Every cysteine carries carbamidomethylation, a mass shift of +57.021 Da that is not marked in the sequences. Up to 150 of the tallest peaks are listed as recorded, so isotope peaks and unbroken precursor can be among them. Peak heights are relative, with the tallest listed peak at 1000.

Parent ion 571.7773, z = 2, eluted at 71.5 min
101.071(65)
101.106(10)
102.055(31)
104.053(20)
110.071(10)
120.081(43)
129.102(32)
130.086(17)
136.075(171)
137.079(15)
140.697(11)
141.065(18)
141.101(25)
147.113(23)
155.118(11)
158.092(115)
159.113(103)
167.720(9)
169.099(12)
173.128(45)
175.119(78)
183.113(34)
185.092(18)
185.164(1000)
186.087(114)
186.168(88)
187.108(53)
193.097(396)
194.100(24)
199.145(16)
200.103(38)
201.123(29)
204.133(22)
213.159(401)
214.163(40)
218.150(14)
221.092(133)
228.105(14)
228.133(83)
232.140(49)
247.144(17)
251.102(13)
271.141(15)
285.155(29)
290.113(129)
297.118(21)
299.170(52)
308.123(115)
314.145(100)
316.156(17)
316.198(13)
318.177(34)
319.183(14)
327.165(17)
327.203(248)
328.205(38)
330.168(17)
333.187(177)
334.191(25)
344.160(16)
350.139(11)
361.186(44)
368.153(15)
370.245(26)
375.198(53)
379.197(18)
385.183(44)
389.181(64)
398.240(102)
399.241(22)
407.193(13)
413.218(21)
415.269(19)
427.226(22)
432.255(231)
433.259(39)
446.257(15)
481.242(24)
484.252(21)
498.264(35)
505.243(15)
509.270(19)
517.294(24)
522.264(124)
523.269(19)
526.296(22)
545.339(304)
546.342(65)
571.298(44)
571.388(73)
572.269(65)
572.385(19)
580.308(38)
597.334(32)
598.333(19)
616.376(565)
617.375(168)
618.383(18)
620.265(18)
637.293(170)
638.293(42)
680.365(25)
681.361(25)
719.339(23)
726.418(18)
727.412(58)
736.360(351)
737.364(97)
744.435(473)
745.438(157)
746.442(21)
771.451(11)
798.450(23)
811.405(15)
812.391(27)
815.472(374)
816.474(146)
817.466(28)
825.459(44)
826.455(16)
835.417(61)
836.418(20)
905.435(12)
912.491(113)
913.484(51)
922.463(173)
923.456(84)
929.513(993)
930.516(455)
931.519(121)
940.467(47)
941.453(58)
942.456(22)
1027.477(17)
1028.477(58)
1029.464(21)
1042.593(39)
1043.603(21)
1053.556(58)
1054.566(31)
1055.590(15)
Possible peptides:
- GYSVVDFGNGK | 0.99
Modifications: none
Chemical formula: C51H75N13O17
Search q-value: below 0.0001
Measured neutral mass: 1141.540 Da
Annotation: 101.11: K immonium | 120.08: F immonium | 129.10: y1-H2O | 130.09: y1-NH3 | 136.08: Y immonium | 137.08: Y immonium isotope | 147.11: y1 | 187.11: y2-NH3 | 193.10: a2 | 194.10: a2 isotope | 204.13: y2 | 221.09: b2 | 290.11: b3-H2O | 308.12: b3 | 318.18: y3 | 319.18: y3 isotope | 375.20: y4 | 379.20: a4 | 389.18: b4-H2O | 407.19: b4 | 505.24: y5-NH3 | 522.26: y5 | 523.27: y5 isotope | 620.27: y6-NH3 | 637.29: y6 | 638.29: y6 isotope | 719.34: y7-NH3 | 736.36: y7 | 737.36: y7 isotope | 905.44: y9-NH3 | 922.46: y9
Another precursor seems to contribute: VINAQALVTGR (2+, m/z 571.33): 175.12: y1 | 213.16: b2 | 232.14: y2 | 327.20: b3 | 333.19: y3 | 398.24: b4 | 432.26: y4 | 526.30: b5 | 545.34: y5 | 597.33: b6 | 616.38: y6 | 744.44: y7 | 815.47: y8 | 929.51: y9 | 1042.59: y10

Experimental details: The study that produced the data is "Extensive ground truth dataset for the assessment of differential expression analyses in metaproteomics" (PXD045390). Protease for the digest: trypsin. Acquisition details: instrument Orbitrap Exploris 480, fragmentation HCD.